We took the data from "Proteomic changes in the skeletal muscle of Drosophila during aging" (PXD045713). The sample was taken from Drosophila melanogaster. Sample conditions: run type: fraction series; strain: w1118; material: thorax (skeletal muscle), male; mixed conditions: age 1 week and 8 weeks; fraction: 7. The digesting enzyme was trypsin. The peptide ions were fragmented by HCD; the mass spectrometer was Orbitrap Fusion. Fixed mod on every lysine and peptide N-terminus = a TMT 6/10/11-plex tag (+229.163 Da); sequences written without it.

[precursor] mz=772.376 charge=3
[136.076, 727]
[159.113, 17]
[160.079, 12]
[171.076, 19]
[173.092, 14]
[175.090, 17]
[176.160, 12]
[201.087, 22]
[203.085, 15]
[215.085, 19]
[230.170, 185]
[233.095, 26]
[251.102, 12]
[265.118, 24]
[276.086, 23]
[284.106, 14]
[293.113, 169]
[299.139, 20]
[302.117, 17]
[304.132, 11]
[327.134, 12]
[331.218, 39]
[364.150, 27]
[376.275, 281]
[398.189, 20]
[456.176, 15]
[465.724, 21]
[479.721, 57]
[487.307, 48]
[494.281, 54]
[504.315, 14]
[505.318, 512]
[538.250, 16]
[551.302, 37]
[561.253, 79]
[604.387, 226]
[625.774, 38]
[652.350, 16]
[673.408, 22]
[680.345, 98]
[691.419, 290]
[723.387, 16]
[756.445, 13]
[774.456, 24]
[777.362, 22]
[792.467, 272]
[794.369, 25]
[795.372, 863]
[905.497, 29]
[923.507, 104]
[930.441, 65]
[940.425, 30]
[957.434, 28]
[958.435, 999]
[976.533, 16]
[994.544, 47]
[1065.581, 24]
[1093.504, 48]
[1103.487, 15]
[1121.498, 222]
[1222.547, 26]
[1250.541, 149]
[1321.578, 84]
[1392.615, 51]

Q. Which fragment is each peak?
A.
imm(Y) 136.076
internal-EA-CO 173.092
internal-AM-CO 175.090
internal-EA 201.087
internal-AM 203.085
internal-MT-H2O 215.085
intact tag 230.170
internal-MT 233.095
internal-YE-CO 265.118
internal-YE 293.113
internal-YY-CO 299.139
internal-AMT 304.132
internal-YY 327.134
b1 331.218
internal-YEA 364.150
y1 376.275
internal-YYE 456.176
y2-H2O 487.307
b2 494.281
y2 505.318
b3 551.302
y3 604.387
a4 652.350
y4-H2O 673.408
b4 680.345
y4 691.419
y5-H2O 774.456
b5-H2O 777.362
y5 792.467
b5 795.372
y6-H2O 905.497
y6 923.507
a6 930.441
b6-H2O 940.425
b6 958.435
y7-H2O 976.533
y7 994.544
y8 1065.581
a7 1093.504
b7-H2O 1103.487
b7 1121.498
a8 1222.547
b8 1250.541
b9 1321.578
b10 1392.615

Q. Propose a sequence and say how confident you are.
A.
#1 TYGEDYYEAAMTSVEK (99%)

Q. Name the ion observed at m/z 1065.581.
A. The ion y8 gives the peak at m/z 1065.581; it corresponds to the last 8 residues (AAMTSVEK), charge 1+.

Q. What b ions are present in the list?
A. b1, b2, b3, b4, b5, b6, b7, b8, b9 and b10.

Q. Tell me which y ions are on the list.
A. y1, y2, y3, y4, y5, y6, y7 and y8.

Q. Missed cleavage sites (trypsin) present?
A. None were missed.